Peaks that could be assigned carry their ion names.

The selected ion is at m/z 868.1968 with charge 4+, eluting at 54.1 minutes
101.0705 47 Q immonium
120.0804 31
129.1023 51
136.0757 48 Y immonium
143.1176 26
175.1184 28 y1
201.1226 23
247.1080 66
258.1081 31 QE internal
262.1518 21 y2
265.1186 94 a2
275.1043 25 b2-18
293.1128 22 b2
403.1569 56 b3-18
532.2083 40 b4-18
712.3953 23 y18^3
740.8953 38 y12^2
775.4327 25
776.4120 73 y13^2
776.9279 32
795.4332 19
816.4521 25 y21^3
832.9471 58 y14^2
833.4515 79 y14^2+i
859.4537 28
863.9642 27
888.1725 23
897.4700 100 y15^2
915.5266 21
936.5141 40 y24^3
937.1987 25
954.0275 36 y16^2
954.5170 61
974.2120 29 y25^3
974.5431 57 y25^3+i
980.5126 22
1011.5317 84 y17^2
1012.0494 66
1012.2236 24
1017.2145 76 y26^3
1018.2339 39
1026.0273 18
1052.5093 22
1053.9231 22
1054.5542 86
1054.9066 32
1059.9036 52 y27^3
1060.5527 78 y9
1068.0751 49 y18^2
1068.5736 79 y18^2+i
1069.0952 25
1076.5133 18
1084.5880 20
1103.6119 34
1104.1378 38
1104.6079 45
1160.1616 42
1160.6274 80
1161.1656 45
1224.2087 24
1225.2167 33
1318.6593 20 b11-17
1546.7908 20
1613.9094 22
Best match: EYQELM(ox)NVKLALDIEIATYRKLLEGEESR
Chance of being right: 0.99
Not ruled out: none close
Calculated monoisotopic mass: 3468.7810 Da
Matched intensity: 53%
Cleavages seen: 15 of 28
Protein match: Keratin, type II cytoskeletal 8 (KRT8, P05787)
Location: 373-401
Protein's organism: Homo sapiens
Neutral mass: 3468.758 Da
Stretches of unproven order: E1-Y2, M6-V8, K9-A11, T18-R20, K21-E27

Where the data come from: The material is from Homo sapiens. The proteins were cleaved with trypsin. Fragmentation by HCD.